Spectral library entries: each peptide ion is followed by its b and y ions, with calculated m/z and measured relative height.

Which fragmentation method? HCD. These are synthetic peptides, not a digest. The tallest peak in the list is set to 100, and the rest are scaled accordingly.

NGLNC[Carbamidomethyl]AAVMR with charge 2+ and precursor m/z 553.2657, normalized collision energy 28
172.072=28.7 b2
175.119=12.3 y1
285.156=41.0 b3
306.159=16.2 y2
354.170=4.2 y6^2
399.199=9.0 b4
405.228=17.6 y3
411.191=9.4 y7^2
467.733=8.5 y8^2
476.265=23.5 y4
547.302=33.2 y5
707.333=37.8 y6
800.372=4.1 b8
821.376=100.0 y7
934.460=9.0 y8
991.481=4.0 y9

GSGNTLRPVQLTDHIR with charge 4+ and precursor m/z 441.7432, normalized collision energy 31
145.061=50.4 b2
175.119=30.1 y1
213.135=23.8 y3^2
288.203=20.0 y2
321.172=18.4 y5^2
377.714=17.2 y6^2
412.239=5.1 y10^3
425.262=61.4 y3
449.933=20.8 y11^3
483.616=20.6 y12^3
521.630=10.6 y13^3
539.804=17.7 y9^2
540.289=71.8 y4
540.637=11.3 y14^3
617.854=24.9 y10^2
641.337=100.0 y5
674.396=57.5 y11^2
724.920=68.2 y12^2
754.421=62.2 y6
810.452=5.1 y14^2
882.479=12.1 y7
1078.600=3.6 y9

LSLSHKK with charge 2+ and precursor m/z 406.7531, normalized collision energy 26
147.113=60.5 y1
250.153=1.4 y4^2
306.695=6.5 y5^2
499.299=10.3 y4
612.383=3.5 y5
666.393=100.0 b6

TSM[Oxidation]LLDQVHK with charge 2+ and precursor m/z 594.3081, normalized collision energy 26
147.113=28.8 y1
189.087=19.9 b2
284.172=44.1 y2
336.122=37.1 b3
383.240=10.9 y3
449.206=34.3 b4
500.268=100.0 y8^2
511.299=26.7 y4
521.255=3.4 b9^2
543.784=49.9 y9^2
626.326=87.4 y5
677.317=8.9 b6
739.410=97.0 y6
805.376=3.7 b7
852.494=95.1 y7
904.444=8.8 b8
999.529=39.9 y8
1041.503=23.5 b9
1086.561=6.4 y9

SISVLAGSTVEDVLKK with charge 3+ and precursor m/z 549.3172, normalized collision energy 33
147.113=22.0 y1
201.123=100.0 b2
275.208=23.3 y2
288.155=21.6 b3
301.697=0.8 y5^2
366.219=0.9 y6^2
387.224=4.1 b4
388.292=16.6 y3
415.753=4.0 y7^2
466.277=8.8 y8^2
487.360=16.7 y4
500.308=1.2 b5
509.793=12.6 y9^2
538.303=39.6 y10^2
573.822=64.1 y11^2
602.387=16.3 y5
630.364=83.7 y12^2
679.898=9.1 y13^2
715.398=1.7 b8
723.414=49.2 y14^2
731.430=32.6 y6
830.498=24.4 y7
931.546=24.7 y8
1018.578=19.3 y9
1075.599=73.5 y10
1146.636=59.4 y11
1259.721=19.8 y12

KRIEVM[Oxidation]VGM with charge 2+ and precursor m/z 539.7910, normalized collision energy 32
150.058=53.3 y1
207.080=72.1 y2
285.203=4.3 b2
306.148=19.8 y3
313.703=8.5 b5^2
387.221=82.8 b6^2
436.755=31.5 b7^2
453.184=5.5 y4
465.266=23.2 b8^2
527.330=25.2 b4
626.398=44.7 b5
773.434=100.0 b6
872.502=25.3 b7
929.524=18.6 b8

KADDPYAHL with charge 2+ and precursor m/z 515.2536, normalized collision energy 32
132.102=3.3 y1
200.139=8.8 b2
269.161=100.0 y2
315.166=14.3 b3
340.198=26.9 y3
430.193=46.4 b4
449.706=21.0 b8^2
503.261=6.3 y4
527.246=3.8 b5
600.314=89.3 y5
690.309=9.6 b6
715.341=17.2 y6
761.346=86.1 b7
830.368=28.1 y7
898.405=5.0 b8
901.405=45.5 y8

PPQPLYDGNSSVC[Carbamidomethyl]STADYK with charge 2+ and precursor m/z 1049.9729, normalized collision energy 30
147.113=23.4 y1
195.113=2.3 b2
310.176=100.0 y2
323.171=59.9 b3
420.224=2.8 b4
425.203=25.7 y3
496.240=20.5 y4
533.308=16.6 b5
597.288=9.8 y5
684.320=16.9 y6
696.372=14.4 b6
811.398=34.4 b7
844.351=32.1 y7
888.891=16.7 y16^2
943.419=10.3 y8
982.463=9.1 b9
1001.447=9.9 y18^2
1030.451=10.6 y9
1069.495=8.6 b10
1117.483=8.9 y10
1255.595=23.5 b12
1288.547=19.9 y12
1403.574=10.5 y13
1415.626=7.2 b13
1566.638=7.8 y14
1776.775=4.7 y16
1789.770=9.9 b17

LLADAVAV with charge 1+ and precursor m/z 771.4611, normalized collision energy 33
118.086=2.0 y1
189.123=15.9 y2
227.175=100.0 b2
288.192=6.1 y3
298.213=40.7 b3
413.239=93.9 b4
484.277=85.3 b5
583.345=22.9 b6
654.382=5.0 b7

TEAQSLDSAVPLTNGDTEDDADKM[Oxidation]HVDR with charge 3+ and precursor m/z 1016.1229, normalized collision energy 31
175.119=17.8 y1
231.098=36.8 b2
290.146=6.2 y2
302.135=18.5 b3
389.214=3.6 y3
401.205=2.2 y6^2
430.193=8.1 b4
494.237=1.5 y8^2
517.225=6.9 b5
526.273=10.3 y4
551.751=2.2 y9^2
630.309=3.3 b6
673.309=6.2 y5
724.310=4.1 y12^2
745.336=4.1 b7
801.404=13.3 y6
810.334=3.5 y14^2
867.355=5.5 y15^2
903.405=1.6 b9
916.431=3.0 y7
917.879=13.8 y16^2
974.421=3.7 y17^2
987.468=10.4 y8
1002.474=2.4 b10
1022.947=100.0 y18^2
1072.482=12.4 y19^2
1102.495=9.3 y9
1108.000=4.8 y20^2
1151.516=10.0 y21^2
1209.030=8.5 y22^2
1217.521=4.0 y10
1265.572=4.0 y23^2
1309.088=6.0 y24^2
1346.564=1.9 y11
1447.612=5.8 y12
1562.639=2.1 y13
1619.660=4.1 y14

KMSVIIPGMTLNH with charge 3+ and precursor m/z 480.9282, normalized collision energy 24
156.077=23.4 y1
270.120=3.2 y2
280.167=1.4 b5^2
308.150=1.1 y5^2
336.709=1.0 b6^2
383.204=2.6 y3
385.187=100.0 y7^2
441.729=3.2 y8^2
446.243=5.6 b4
484.251=8.2 y4
559.327=46.1 b5
672.313=6.5 y6
672.411=29.4 b6
769.366=33.6 y7
826.486=2.8 b8